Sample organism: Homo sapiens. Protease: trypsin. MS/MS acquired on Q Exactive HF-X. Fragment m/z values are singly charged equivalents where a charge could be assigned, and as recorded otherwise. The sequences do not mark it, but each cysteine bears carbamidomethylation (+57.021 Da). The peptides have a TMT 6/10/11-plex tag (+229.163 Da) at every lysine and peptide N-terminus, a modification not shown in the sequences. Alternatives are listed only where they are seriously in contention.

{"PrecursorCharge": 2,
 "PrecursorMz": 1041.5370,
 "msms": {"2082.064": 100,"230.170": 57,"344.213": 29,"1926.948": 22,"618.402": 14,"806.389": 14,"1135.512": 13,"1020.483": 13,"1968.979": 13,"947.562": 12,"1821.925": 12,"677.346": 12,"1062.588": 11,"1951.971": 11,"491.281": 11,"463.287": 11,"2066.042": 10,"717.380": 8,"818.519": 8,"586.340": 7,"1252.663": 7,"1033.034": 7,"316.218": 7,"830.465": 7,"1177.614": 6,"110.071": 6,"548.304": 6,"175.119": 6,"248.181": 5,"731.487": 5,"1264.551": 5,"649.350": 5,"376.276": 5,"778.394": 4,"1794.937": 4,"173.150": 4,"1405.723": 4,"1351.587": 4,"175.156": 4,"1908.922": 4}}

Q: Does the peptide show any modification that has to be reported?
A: The answer is no.

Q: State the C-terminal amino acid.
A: Leucine or isoleucine, i.e. L/I.

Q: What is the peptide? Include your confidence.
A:
- NFGEEVDDESLKEL	firm, 99%

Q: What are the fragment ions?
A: intact tag (230.17), a_1+ (316.22), b_1+ (344.21), a_2+ (463.29), b_2+ (491.28), b_3+ (548.30), y_3+ (618.40), a_4+ (649.35), b_4+ (677.35), y_4+ (731.49), a_5+ (778.39), b_5+ (806.39), y_5+ (818.52), y_6+ (947.56), b_7+ (1020.48), y_7+ (1062.59), b_8+ (1135.51), y_8+ (1177.61), b_9+ (1264.55), b_10+ (1351.59), y_10+ (1405.72), b_12+ (1821.93), p+ (2082.06)

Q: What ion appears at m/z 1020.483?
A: The ion b_7+ gives the peak at m/z 1020.483; it corresponds to the first 7 residues (NFGEEVD), charge 1+.

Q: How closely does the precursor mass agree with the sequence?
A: Error +1.2 ppm vs. calculated m/z 1041.5358.

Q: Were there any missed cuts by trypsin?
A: n = 1; after K12.